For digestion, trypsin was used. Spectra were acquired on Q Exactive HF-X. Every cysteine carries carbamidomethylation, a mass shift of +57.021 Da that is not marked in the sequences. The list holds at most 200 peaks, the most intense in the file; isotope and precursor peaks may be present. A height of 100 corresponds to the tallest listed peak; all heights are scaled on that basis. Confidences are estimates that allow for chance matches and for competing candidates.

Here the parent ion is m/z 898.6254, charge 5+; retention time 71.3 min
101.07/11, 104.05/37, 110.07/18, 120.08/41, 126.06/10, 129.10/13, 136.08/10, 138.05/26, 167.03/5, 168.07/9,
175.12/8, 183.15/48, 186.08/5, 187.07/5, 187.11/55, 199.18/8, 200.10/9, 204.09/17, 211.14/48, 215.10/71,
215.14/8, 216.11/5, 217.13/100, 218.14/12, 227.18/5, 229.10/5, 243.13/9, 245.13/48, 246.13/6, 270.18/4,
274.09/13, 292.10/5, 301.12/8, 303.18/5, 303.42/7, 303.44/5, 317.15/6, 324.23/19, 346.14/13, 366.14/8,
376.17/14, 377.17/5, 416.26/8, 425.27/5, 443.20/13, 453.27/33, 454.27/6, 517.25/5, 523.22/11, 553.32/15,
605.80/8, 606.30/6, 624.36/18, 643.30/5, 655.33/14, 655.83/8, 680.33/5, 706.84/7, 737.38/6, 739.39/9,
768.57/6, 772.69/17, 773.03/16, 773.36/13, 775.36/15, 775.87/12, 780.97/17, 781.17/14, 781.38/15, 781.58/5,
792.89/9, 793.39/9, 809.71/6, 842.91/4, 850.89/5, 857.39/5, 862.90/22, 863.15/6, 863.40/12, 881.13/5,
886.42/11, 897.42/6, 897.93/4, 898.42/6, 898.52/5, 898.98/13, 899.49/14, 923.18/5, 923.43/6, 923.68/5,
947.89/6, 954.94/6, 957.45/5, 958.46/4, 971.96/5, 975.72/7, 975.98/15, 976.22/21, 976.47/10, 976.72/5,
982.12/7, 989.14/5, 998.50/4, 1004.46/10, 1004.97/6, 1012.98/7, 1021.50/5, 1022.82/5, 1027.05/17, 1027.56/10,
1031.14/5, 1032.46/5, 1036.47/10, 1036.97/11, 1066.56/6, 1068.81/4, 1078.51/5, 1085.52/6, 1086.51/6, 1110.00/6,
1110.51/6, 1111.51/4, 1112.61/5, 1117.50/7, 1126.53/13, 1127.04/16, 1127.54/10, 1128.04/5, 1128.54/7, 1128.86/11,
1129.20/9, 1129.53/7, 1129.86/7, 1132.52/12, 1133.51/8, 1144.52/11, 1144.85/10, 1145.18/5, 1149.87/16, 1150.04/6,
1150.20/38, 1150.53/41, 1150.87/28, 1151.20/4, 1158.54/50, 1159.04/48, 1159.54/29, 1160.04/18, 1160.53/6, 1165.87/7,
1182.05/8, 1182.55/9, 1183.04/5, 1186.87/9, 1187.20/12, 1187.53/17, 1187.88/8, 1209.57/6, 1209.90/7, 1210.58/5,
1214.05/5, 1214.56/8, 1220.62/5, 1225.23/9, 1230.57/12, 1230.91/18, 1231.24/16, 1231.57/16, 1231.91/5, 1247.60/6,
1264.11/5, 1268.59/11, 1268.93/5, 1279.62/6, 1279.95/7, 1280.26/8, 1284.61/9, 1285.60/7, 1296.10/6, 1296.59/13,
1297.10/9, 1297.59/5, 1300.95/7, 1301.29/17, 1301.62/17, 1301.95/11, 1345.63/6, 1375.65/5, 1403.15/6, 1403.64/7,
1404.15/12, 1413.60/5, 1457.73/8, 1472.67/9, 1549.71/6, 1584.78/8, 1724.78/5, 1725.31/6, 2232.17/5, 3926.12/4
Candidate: N(+0.98)VMPFPLLEPFNFHDVFQPFYDMIHQAQQAM(+15.99)DAHLQR, near certain, 98%
Theoretical neutral mass: 4488.0918 Da | Mass error: -0.3 ppm | Share of listed intensity explained: 46% | Bond coverage: 25 of 36 | Order not fixed by the main ion series: N1-V2, F5-L7, L8-E9, F11-H14, F17-Q18, D22-I24, A27-Q28
Annotated peaks:
175.12: y1
303.18: y2
416.26: y3
553.32: y4
624.36: y5
739.39: y6
886.42: y7
957.45: y8
1085.52: y9
1284.61: y11
706.84: y12++
1549.71: y13
775.36: y13++
517.25: y13+++
954.94: y16++
1036.47: y17++
1110.00: y18++
1158.54: y19++
772.69: y19+++
1296.10: y21++
1345.63: y22++
1403.15: y23++
1117.50: y27+++
1149.87: y28+++
1230.57: y30+++
215.10: b2
346.14: b3
443.20: b4
842.91: b14++
1209.57: b20++
1220.62: y11-CH4SO
1126.53: y19-CH4SO++
1214.05: y20-NH3++
1078.51: b18-H2O++
187.11: a2
324.23: int. PLL
376.17: int. MPF
453.27: int. PLLE
523.22: int. PFYD
101.07: imm Q
104.05: imm M
110.07: imm H
120.08: imm F
136.08: imm Y
216.11: b2 isotope
377.17: int. MPF isotope
454.27: int. PLLE isotope
773.03: y19+++ isotope
773.36: y19+++ 2nd isotope
775.87: y13++ isotope
958.46: y8 isotope
1036.97: y17++ isotope
1086.51: y9 isotope
1110.51: y18++ isotope
1127.04: y19-CH4SO++ isotope
1127.54: y19-CH4SO++ 2nd isotope
1128.04: y19-CH4SO++ 3rd isotope
1150.20: y28+++ isotope
1150.53: y28+++ 2nd isotope
1150.87: y28+++ 3rd isotope
1159.04: y19++ isotope
1159.54: y19++ 2nd isotope
1160.04: y19++ 3rd isotope
1214.56: y20-NH3++ isotope
1230.91: y30+++ isotope
1231.24: y30+++ 2nd isotope
1231.57: y30+++ 3rd isotope
1285.60: y11 isotope
1296.59: y21++ isotope
1297.10: y21++ 2nd isotope
1403.64: y23++ isotope